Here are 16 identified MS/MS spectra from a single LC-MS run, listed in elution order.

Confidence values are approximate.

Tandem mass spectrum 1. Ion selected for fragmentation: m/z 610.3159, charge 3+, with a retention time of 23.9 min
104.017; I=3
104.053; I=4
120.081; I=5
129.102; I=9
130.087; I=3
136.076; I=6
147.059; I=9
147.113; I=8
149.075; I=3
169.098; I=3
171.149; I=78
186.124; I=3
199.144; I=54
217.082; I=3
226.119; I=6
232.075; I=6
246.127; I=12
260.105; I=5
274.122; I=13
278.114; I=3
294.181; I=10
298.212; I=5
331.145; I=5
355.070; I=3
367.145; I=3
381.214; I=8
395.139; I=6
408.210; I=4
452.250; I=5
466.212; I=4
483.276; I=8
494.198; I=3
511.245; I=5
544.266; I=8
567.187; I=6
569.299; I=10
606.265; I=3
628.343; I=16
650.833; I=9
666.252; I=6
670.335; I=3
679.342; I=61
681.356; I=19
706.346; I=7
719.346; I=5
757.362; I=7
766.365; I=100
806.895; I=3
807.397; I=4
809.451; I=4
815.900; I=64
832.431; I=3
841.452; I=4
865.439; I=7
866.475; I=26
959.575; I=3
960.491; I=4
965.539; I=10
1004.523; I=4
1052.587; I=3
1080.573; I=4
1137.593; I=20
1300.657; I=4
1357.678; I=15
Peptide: VVVC[+71.0371]GYGDVGKGTAASFK, probability 90%
What each peak is: 147.113 (y1), 294.181 (y2), 381.214 (y3), 452.250 (y4), 681.356 (y7), 809.451 (y8), 866.475 (y9), 965.539 (y10), 483.276 (y10++), 1080.573 (y11), 1137.593 (y12), 569.299 (y12++), 1300.657 (y13), 650.833 (y13++), 1357.678 (y14), 679.342 (y14++), 766.365 (y15++), 511.245 (y15+++), 815.900 (y16++), 544.266 (y16+++), 865.439 (y17++), 199.144 (b2), 298.212 (b3), 129.102 (y1-H2O), 130.087 (y1-NH3), 670.335 (y14-H2O++), 757.362 (y15-H2O++), 806.895 (y16-H2O++), 171.149 (a2), 186.124 (int. GK), 232.075 (int. C[+71.0371]G), 246.127 (int. VC[+71.0371]-CO), 274.122 (int. VC[+71.0371]), 278.114 (int. GYG), 331.145 (int. VC[+71.0371]G), 395.139 (int. C[+71.0371]GY), 120.081 (imm F), 136.076 (imm Y), 807.397 (y16-H2O++ isotope)

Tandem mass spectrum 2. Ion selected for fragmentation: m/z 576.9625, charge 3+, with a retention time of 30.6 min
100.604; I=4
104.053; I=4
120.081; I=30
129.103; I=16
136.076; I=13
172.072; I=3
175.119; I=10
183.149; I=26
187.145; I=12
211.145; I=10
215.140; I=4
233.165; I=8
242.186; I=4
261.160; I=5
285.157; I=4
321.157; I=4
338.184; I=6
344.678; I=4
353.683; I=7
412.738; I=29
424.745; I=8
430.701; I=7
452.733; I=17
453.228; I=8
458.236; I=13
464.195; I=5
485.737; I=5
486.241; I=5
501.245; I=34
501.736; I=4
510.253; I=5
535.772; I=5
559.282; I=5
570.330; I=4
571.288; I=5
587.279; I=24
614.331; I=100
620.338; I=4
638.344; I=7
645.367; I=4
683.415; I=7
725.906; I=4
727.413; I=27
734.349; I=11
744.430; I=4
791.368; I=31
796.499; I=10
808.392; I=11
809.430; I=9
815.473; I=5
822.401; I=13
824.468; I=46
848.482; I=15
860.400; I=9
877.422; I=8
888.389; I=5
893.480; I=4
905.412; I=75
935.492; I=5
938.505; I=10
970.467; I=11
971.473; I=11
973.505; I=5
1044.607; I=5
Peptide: SRVDEFGNPIIYYR, probability 99%
What each peak is: 175.119 (y1), 338.184 (y2), 501.245 (y3), 614.331 (y4), 727.413 (y5), 824.468 (y6), 412.738 (y6++), 938.505 (y7), 458.236 (b4), 587.279 (b5), 734.349 (b6), 791.368 (b7), 905.412 (b8), 501.736 (b9++), 321.157 (y2-NH3), 888.389 (b8-NH3), 559.282 (a5), 877.422 (a8), 571.288 (prec-NH3+++), 172.072 (int. GN), 183.149 (int. PI-CO), 211.145 (int. PI), 120.081 (imm F), 136.076 (imm Y)

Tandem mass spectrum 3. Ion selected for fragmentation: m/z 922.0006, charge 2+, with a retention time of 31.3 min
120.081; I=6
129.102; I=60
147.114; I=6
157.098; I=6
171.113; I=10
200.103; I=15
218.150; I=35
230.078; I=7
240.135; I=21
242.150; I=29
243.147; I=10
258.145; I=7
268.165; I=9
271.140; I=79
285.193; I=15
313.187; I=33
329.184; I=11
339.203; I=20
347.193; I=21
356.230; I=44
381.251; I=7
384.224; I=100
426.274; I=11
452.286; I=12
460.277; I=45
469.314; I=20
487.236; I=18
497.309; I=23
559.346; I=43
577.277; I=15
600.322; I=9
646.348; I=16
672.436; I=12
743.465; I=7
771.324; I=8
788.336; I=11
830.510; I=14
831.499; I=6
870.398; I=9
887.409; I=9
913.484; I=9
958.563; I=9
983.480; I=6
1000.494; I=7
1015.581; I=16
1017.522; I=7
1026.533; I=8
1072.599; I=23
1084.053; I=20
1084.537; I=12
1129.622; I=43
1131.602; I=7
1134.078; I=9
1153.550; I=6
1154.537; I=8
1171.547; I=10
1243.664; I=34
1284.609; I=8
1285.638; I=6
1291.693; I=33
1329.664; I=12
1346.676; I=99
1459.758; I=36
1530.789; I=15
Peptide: IGAAAIC[+71.0371]NGGGGASAIVLEK, probability 85%
What each peak is: 147.114 (y1), 672.436 (y6), 1346.676 (y14), 1459.758 (y15), 1530.789 (y16), 171.113 (b2), 242.150 (b3), 313.187 (b4), 384.224 (b5), 497.309 (b6), 1171.547 (b14), 129.102 (y1-H2O), 258.145 (y2-H2O), 1153.550 (b14-H2O), 1154.537 (b14-NH3), 285.193 (a4), 356.230 (a5), 469.314 (a6), 913.484 (prec-NH3++), 200.103 (int. GAA), 271.140 (int. GAAA)

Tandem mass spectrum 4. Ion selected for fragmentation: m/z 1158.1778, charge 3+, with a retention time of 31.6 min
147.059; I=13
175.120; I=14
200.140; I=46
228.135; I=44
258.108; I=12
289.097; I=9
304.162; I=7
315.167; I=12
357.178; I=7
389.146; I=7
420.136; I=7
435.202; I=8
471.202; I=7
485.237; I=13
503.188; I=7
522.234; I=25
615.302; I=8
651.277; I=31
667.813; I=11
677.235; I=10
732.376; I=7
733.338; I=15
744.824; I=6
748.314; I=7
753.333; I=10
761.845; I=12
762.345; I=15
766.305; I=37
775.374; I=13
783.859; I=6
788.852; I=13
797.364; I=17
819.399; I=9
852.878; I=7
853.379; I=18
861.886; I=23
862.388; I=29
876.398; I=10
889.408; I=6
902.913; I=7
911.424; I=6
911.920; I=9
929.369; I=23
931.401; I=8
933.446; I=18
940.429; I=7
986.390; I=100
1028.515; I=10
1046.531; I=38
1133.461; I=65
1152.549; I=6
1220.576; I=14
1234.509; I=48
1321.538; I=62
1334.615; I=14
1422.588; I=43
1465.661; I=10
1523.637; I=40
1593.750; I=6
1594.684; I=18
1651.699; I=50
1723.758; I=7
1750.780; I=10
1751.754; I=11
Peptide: NLSC[+71.0371]TGKGTIC[+71.0371]NMGAEVGATTSTFGYDESMER, probability 90%
What each peak is: 175.120 (y1), 304.162 (y2), 435.202 (y3), 522.234 (y4), 651.277 (y5), 766.305 (y6), 929.369 (y7), 986.390 (y8), 1133.461 (y9), 1234.509 (y10), 1321.538 (y11), 1422.588 (y12), 1523.637 (y13), 1594.684 (y14), 1651.699 (y15), 228.135 (b2), 315.167 (b3), 775.374 (b7), 933.446 (b9), 1046.531 (b10), 1220.576 (b11), 1334.615 (b12), 667.813 (b12++), 1465.661 (b13), 733.338 (b13++), 761.845 (b14++), 797.364 (b15++), 861.886 (b16++), 911.424 (b17++), 471.202 (b4-H2O), 1028.515 (b10-H2O), 753.333 (b14-NH3++), 788.852 (b15-NH3++), 852.878 (b16-H2O++), 853.379 (b16-NH3++), 902.913 (b17-NH3++), 200.140 (a2), 258.108 (int. GAE), 289.097 (int. C[+71.0371]N), 357.178 (int. GAEV), 420.136 (int. C[+71.0371]NM), 762.345 (b14++ isotope), 862.388 (b16++ isotope), 911.920 (b17++ isotope)

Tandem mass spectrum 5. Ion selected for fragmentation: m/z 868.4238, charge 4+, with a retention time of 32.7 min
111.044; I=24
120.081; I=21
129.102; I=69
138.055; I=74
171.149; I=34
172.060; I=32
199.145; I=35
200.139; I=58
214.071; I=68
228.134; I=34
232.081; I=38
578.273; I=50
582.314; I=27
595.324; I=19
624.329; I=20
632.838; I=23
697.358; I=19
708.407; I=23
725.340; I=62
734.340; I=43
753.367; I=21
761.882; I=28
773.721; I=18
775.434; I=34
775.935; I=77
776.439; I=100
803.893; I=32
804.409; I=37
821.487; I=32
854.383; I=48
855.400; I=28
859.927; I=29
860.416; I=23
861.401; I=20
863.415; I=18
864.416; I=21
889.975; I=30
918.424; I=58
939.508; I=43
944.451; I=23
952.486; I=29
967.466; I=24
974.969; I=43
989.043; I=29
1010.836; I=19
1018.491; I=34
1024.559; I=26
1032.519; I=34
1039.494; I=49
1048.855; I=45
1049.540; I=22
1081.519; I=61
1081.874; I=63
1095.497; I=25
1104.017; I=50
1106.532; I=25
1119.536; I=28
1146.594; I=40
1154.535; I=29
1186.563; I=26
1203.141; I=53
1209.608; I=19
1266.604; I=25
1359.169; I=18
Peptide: TKVEHLINNNTEELNDSFYKNLEFGTGGMR, probability 99%
What each peak is: 578.273 (y6), 725.340 (y7), 854.383 (y8), 967.466 (y9), 1081.519 (y10), 1209.608 (y11), 803.893 (y14++), 861.401 (y15++), 918.424 (y16++), 974.969 (y17++), 1039.494 (y18++), 1104.017 (y19++), 1154.535 (y20++), 595.324 (b5), 708.407 (b6), 821.487 (b7), 582.314 (b10++), 632.838 (b11++), 697.358 (b12++), 761.882 (b13++), 1095.497 (y19-NH3++), 1146.594 (b10-NH3), 624.329 (b11-NH3++), 753.367 (b13-NH3++), 120.081 (imm F)

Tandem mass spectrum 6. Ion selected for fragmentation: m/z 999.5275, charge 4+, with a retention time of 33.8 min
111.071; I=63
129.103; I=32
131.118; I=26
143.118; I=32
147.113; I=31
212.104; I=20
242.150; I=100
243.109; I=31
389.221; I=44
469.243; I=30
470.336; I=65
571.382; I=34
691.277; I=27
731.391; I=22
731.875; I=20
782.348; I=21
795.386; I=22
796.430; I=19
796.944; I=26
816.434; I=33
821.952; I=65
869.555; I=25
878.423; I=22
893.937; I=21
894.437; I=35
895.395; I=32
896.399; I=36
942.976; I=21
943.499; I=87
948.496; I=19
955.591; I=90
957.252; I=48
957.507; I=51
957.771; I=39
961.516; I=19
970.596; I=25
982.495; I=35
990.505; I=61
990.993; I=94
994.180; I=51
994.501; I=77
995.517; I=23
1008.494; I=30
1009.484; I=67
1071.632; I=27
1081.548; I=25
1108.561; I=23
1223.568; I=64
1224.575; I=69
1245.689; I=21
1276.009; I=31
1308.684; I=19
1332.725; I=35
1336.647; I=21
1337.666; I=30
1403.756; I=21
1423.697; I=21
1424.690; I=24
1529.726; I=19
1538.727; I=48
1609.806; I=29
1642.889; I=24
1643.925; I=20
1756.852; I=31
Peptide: GIPNIVHGVNHLEHNPDTTKIFSAASC[+71.0371]TTNAITPILK, probability 90%
What each peak is: 147.113 (y1), 470.336 (y4), 571.382 (y5), 869.555 (y8), 970.596 (y9), 1245.689 (y11), 1332.725 (y12), 1403.756 (y13), 816.434 (b15++), 129.103 (y1-H2O), 143.118 (a2)

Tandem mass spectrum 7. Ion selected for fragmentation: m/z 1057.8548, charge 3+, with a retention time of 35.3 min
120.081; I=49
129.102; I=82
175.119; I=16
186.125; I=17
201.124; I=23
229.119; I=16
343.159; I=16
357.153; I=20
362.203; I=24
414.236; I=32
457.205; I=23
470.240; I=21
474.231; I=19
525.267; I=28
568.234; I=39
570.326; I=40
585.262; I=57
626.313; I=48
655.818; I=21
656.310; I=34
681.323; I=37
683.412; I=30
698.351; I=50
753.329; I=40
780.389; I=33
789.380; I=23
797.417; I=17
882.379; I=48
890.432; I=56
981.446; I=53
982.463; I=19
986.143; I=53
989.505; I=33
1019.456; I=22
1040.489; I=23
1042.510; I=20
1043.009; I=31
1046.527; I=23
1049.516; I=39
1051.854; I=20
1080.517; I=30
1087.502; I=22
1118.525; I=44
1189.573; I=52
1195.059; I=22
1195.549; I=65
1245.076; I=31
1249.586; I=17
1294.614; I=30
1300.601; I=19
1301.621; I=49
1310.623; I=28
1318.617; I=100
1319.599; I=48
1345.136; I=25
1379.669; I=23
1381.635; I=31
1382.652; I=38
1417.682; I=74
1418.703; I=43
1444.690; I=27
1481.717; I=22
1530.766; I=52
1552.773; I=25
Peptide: VGKEGVITVEEAKGTDTYVDVVEGMQFDR, probability 90%
What each peak is: 175.119 (y1), 753.329 (y6), 882.379 (y7), 981.446 (y8), 1080.517 (y9), 1195.549 (y10), 1294.614 (y11), 1245.076 (y22++), 1301.621 (y23++), 1379.669 (y25++), 414.236 (b4), 570.326 (b6), 683.412 (b7), 1046.527 (b20++), 129.102 (a2), 1051.854 (prec-H2O+++), 120.081 (imm F)
Likely co-fragmented peptide: DINNQLVEAEVTYTYTKN/2 at m/z 1058.02, with 229.119 (b2), 343.159 (b3), 362.203 (y3), 457.205 (b4), 525.267 (y4), 585.262 (b5), 626.313 (y5), 698.351 (b6), 789.380 (y6), 797.417 (b7), 890.432 (y7), 1189.573 (y10), 1318.617 (y11), 1417.682 (y12), 1530.766 (y13)

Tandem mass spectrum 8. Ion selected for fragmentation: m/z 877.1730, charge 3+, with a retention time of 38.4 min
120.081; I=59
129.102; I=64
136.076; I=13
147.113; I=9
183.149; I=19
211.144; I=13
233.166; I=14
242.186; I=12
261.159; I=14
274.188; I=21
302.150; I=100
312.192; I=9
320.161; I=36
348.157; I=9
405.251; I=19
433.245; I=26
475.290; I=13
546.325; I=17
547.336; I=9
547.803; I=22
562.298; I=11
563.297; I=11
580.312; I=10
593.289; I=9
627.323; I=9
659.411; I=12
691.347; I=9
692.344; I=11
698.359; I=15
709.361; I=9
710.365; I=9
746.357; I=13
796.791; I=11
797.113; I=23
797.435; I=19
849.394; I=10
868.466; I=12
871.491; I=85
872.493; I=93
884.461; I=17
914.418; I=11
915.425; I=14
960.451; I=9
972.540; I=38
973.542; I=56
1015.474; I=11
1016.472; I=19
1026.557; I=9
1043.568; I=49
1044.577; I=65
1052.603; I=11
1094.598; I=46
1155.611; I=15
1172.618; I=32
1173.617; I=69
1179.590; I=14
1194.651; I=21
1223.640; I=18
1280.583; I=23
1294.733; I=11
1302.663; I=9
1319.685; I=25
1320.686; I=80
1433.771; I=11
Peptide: LKPETDLKLAALIEPLSVATHDVR, probability 90%
What each peak is: 274.188 (y2), 627.323 (y5), 698.359 (y6), 884.461 (y8), 1094.598 (y10), 547.803 (y10++), 1223.640 (y11), 1194.651 (y22++), 242.186 (b2), 797.435 (b7), 1319.685 (y12-NH3), 546.325 (b10-H2O++), 871.491 (prec-NH3+++)
Likely co-fragmented peptide: ATFLFEATPDIATQVK/2 at m/z 876.47, with 147.113 (y1), 320.161 (b3), 433.245 (b4), 475.290 (y4), 580.312 (b5), 659.411 (y6), 709.361 (b6), 972.540 (y9), 1043.568 (y10), 1172.618 (y11)

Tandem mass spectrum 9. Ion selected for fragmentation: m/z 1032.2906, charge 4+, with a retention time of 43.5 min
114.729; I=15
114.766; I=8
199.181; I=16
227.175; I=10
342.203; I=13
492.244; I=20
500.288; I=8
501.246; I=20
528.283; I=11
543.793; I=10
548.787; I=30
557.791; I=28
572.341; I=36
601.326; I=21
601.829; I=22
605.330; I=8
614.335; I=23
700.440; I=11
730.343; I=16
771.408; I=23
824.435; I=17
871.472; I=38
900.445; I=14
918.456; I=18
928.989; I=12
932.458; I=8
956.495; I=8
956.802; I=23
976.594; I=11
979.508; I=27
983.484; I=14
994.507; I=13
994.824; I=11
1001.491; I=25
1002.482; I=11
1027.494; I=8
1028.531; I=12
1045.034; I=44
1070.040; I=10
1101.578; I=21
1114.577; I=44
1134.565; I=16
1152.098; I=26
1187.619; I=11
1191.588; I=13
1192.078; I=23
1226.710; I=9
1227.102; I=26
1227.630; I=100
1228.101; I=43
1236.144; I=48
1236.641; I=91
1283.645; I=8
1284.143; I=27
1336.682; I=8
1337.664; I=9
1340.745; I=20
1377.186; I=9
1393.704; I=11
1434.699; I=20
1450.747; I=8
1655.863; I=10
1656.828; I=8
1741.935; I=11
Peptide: SLREDGIETILINSNPATIMTDPTMADHIYLKPLNTK, probability 99%
What each peak is: 572.341 (y5), 700.440 (y6), 976.594 (y8), 1741.935 (y15), 871.472 (y15++), 928.989 (y16++), 979.508 (y17++), 1045.034 (y18++), 1101.578 (y19++), 1152.098 (y20++), 1187.619 (y21++), 1236.144 (y22++), 824.435 (y22+++), 1336.682 (y24++), 1393.704 (y25++), 771.408 (b7), 900.445 (b8), 1001.491 (b9), 501.246 (b9++), 1114.577 (b10), 557.791 (b10++), 614.335 (b11++), 1340.745 (b12), 1655.863 (b15), 1227.630 (y22-NH3++), 1284.143 (y23-H2O++), 983.484 (b9-H2O), 492.244 (b9-H2O++), 548.787 (b10-H2O++), 605.330 (b11-H2O++), 1283.645 (b24-NH3++), 199.181 (int. IL-CO), 227.175 (int. IL), 1236.641 (y22++ isotope)

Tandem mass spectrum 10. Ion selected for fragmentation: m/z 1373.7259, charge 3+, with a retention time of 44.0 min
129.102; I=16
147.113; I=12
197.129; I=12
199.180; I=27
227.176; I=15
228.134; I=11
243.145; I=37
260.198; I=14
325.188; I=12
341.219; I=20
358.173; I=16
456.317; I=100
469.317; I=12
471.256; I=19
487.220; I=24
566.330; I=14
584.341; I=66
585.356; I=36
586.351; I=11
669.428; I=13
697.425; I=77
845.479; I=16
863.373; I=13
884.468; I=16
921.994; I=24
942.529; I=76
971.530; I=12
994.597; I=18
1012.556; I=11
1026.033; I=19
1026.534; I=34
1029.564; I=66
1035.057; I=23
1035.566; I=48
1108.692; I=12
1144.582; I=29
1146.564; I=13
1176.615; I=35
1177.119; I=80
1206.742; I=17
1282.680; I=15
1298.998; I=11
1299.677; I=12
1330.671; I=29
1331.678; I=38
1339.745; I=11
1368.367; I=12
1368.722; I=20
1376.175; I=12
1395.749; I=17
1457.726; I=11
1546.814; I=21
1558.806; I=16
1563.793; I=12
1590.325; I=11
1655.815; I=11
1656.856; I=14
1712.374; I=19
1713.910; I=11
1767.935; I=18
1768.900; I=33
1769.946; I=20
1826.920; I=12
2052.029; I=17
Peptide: IINKDLPTVLVYGHYDVQPADPINLWDSPPYEPVIK, probability 99%
What each peak is: 147.113 (y1), 260.198 (y2), 456.317 (y4), 585.356 (y5), 845.479 (y7), 942.529 (y8), 1029.564 (y9), 1144.582 (y10), 1330.671 (y11), 1767.935 (y15), 884.468 (y15++), 1026.033 (y18++), 227.176 (b2), 341.219 (b3), 469.317 (b4), 584.341 (b5), 697.425 (b6), 994.597 (b9), 1206.742 (b11), 1035.057 (b18++), 1176.615 (b21++), 129.102 (y1-H2O), 566.330 (b5-H2O), 1026.534 (b18-NH3++), 199.180 (a2), 669.428 (a6), 197.129 (int. PV), 228.134 (int. IN), 243.145 (int. NK), 325.188 (int. VQP), 358.173 (int. NKD), 471.256 (int. INKD), 487.220 (int. PPYE), 1035.566 (b18++ isotope), 1177.119 (b21++ isotope), 1331.678 (y11 isotope)

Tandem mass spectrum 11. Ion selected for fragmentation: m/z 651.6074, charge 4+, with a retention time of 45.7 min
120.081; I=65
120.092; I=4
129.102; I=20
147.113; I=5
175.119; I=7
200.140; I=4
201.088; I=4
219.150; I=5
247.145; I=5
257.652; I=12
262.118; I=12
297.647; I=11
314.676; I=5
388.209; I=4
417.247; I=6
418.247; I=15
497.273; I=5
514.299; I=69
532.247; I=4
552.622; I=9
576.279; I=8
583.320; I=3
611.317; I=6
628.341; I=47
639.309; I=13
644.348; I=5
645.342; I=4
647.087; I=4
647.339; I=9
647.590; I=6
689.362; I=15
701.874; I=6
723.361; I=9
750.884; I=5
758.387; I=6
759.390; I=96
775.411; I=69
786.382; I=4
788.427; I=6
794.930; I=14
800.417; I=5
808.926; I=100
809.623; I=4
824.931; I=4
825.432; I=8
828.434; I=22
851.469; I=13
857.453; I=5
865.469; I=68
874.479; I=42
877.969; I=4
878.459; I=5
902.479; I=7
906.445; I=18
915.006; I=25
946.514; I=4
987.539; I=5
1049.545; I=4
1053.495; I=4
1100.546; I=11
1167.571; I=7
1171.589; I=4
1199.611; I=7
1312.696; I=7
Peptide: KAFAPEFLNRIDDVIVFNPLER, probability 99%
What each peak is: 175.119 (y1), 417.247 (y3), 514.299 (y4), 257.652 (y4++), 628.341 (y5), 314.676 (y5++), 775.411 (y6), 388.209 (y6++), 874.479 (y7), 200.140 (b2), 418.247 (b4), 644.348 (b6), 701.874 (b12++), 759.390 (b13++), 808.926 (b14++), 865.469 (b15++), 915.006 (b16++), 497.273 (y4-NH3), 611.317 (y5-NH3), 758.387 (y6-NH3), 857.453 (y7-NH3), 750.884 (b13-NH3++), 800.417 (b14-NH3++), 647.339 (prec-NH3++++), 219.150 (int. VF-CO), 247.145 (int. VF), 262.118 (int. FN), 120.081 (imm F), 647.590 (prec-NH3++++ isotope)
Likely co-fragmented peptide: RPDYIGGFFNVINWEK/3 at m/z 652.33, with 147.113 (y1), 576.279 (y4), 689.362 (y5), 788.427 (y6), 902.479 (y7), 906.445 (b8), 1049.545 (y8)

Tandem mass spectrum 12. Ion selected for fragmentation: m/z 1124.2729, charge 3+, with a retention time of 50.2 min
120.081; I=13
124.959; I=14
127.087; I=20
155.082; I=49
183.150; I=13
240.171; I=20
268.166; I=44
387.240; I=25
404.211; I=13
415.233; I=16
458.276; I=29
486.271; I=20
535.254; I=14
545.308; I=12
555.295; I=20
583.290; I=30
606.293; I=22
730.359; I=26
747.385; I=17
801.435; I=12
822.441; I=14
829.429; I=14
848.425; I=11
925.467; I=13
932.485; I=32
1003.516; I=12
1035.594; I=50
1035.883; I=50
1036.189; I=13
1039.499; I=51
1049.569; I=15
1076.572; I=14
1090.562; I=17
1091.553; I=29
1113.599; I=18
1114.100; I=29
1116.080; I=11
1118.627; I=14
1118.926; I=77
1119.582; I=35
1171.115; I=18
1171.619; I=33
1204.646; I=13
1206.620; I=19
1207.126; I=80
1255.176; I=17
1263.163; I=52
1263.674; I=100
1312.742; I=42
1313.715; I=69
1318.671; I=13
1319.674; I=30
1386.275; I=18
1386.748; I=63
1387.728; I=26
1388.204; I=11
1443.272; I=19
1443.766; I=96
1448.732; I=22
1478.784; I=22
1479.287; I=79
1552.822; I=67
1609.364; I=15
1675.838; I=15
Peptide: GPIFANFVLADEINRAPAKVQSALLEAMQEK, probability 99%
What each peak is: 404.211 (y3), 535.254 (y4), 606.293 (y5), 848.425 (y7), 1119.582 (y10), 1113.599 (y20++), 1171.115 (y21++), 1206.620 (y22++), 1263.163 (y23++), 1443.272 (y26++), 1478.784 (y27++), 155.082 (b2), 268.166 (b3), 415.233 (b4), 486.271 (b5), 747.385 (b7), 1387.728 (b13), 829.429 (b15++), 583.290 (b6-NH3), 730.359 (b7-NH3), 127.087 (a2), 240.171 (a3), 387.240 (a4), 458.276 (a5), 120.081 (imm F), 1114.100 (y20++ isotope), 1171.619 (y21++ isotope), 1263.674 (y23++ isotope)

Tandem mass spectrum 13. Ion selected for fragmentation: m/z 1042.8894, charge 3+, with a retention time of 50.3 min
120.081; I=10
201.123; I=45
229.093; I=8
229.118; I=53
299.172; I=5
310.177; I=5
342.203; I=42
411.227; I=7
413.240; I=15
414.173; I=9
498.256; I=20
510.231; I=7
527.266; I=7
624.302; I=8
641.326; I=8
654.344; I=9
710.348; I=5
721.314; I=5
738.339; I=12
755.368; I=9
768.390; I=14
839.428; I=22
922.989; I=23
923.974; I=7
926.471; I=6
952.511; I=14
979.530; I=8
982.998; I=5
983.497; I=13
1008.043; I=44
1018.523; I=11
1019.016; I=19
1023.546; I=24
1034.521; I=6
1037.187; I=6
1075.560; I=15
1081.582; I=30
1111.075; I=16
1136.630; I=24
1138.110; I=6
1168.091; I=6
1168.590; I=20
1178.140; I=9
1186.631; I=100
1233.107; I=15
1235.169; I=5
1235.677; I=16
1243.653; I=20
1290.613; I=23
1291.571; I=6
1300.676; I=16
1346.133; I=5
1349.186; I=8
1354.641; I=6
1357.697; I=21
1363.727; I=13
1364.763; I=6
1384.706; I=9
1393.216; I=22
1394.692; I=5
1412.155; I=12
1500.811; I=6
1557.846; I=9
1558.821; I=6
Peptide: DIIANNNPLFGIC[+71.0371]LGHQVIALANGVSTYK, probability 90%
What each peak is: 310.177 (y2), 411.227 (y3), 498.256 (y4), 654.344 (y6), 768.390 (y7), 839.428 (y8), 952.511 (y9), 1023.546 (y10), 1136.630 (y11), 1500.811 (y14), 1557.846 (y15), 922.989 (y17++), 979.530 (y18++), 1008.043 (y19++), 1081.582 (y20++), 1138.110 (y21++), 1186.631 (y22++), 1243.653 (y23++), 1300.676 (y24++), 1357.697 (y25++), 1393.216 (y26++), 229.118 (b2), 342.203 (b3), 413.240 (b4), 641.326 (b6), 755.368 (b7), 1178.140 (y22-NH3++), 1349.186 (y25-NH3++), 1384.706 (y26-NH3++), 624.302 (b6-NH3), 738.339 (b7-NH3), 201.123 (a2), 229.093 (int. NN), 299.172 (int. IAN), 414.173 (int. ANNN), 120.081 (imm F)

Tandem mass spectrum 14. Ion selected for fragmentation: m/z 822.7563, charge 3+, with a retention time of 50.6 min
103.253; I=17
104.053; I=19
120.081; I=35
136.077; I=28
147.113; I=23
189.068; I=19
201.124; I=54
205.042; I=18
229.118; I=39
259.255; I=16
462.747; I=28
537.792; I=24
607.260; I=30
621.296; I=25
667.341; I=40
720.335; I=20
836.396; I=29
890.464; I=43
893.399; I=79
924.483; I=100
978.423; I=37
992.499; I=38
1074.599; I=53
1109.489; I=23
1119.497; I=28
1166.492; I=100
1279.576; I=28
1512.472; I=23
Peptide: YKELQDIIAILGMEELSEEDK, probability 90%
What each peak is: 147.113 (y1), 607.260 (y5), 720.335 (y6), 978.423 (y8), 1166.492 (y10), 1279.576 (y11), 890.464 (b7), 1074.599 (b9), 537.792 (b9++), 104.053 (imm M), 136.077 (imm Y)

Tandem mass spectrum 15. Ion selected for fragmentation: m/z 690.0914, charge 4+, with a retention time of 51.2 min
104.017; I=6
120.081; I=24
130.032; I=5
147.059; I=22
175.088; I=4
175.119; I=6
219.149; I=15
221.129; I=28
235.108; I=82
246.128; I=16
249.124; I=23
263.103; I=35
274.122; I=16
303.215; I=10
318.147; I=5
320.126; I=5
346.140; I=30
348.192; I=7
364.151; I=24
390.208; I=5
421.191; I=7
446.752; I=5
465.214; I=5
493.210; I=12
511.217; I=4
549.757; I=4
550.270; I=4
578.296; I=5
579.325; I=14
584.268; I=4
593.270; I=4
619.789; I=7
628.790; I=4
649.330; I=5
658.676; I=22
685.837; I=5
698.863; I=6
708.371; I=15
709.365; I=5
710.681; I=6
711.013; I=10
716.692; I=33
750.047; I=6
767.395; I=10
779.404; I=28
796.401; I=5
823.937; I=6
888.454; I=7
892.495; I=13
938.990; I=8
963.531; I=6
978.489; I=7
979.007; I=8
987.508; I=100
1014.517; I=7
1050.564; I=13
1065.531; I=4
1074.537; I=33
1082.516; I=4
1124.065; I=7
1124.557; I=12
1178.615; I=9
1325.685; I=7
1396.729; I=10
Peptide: DFTFVC[+71.0371]PTELHAFQSALAEFEKR, probability 90%
What each peak is: 175.119 (y1), 303.215 (y2), 579.325 (y4), 708.371 (y5), 779.404 (y6), 390.208 (y6++), 892.495 (y7), 446.752 (y7++), 963.531 (y8), 1050.564 (y9), 1178.615 (y10), 1325.685 (y11), 1396.729 (y12), 698.863 (y12++), 767.395 (y13++), 823.937 (y14++), 888.454 (y15++), 938.990 (y16++), 987.508 (y17++), 658.676 (y17+++), 1074.537 (y18++), 716.692 (y18+++), 1124.065 (y19++), 263.103 (b2), 364.151 (b3), 511.217 (b4), 978.489 (y17-H2O++), 979.007 (y17-NH3++), 1065.531 (y18-H2O++), 346.140 (b3-H2O), 493.210 (b4-H2O), 235.108 (a2), 685.837 (prec-NH3++++), 221.129 (int. FT-CO), 246.128 (int. VC[+71.0371]-CO), 249.124 (int. FT), 274.122 (int. VC[+71.0371]), 348.192 (int. TFV), 421.191 (int. FVC[+71.0371]), 578.296 (int. PTELH), 649.330 (int. PTELHA), 120.081 (imm F)

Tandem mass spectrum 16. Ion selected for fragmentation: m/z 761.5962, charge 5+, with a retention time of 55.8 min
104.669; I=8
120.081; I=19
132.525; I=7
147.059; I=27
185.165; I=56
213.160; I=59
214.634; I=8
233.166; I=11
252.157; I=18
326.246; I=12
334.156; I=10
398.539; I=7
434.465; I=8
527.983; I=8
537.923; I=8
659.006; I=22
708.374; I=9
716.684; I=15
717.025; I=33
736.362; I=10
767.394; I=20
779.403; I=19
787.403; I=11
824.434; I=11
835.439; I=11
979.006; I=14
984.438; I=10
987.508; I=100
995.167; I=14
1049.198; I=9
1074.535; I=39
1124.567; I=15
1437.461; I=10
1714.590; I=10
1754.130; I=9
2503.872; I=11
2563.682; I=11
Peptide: VLLFWYPKDFTFVC[+71.0371]PTELHAFQSALAEFEKR, probability 90%
What each peak is: 708.374 (y5), 779.403 (y6), 767.394 (y13++), 987.508 (y17++), 1074.535 (y18++), 716.684 (y18+++), 1049.198 (y26+++), 213.160 (b2), 326.246 (b3), 979.006 (y17-NH3++), 185.165 (a2), 334.156 (int. FW), 120.081 (imm F)

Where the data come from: Species in the dataset: Cellulophaga lytica and Pseudosulfitobacter pseudonitzschiae. The study examines how coculture on agar affects the proteomes of the marine bacteria Pseudosulfitobacter pseudonitzschiae SW and Cellulophaga lytica PlyA2, which interact through microbial hitchhiking. Monocultures of each strain and cocultures were grown on rich marine agar, with four biological replicate plates per condition, and analysed by label-free shotgun proteomics. Conditions of this sample: material: cells from agar colonies; medium: RMAR agar (1.2% agar). Proteins were proteolysed with trypsin. Measured on Orbitrap Exploris 480 (HCD).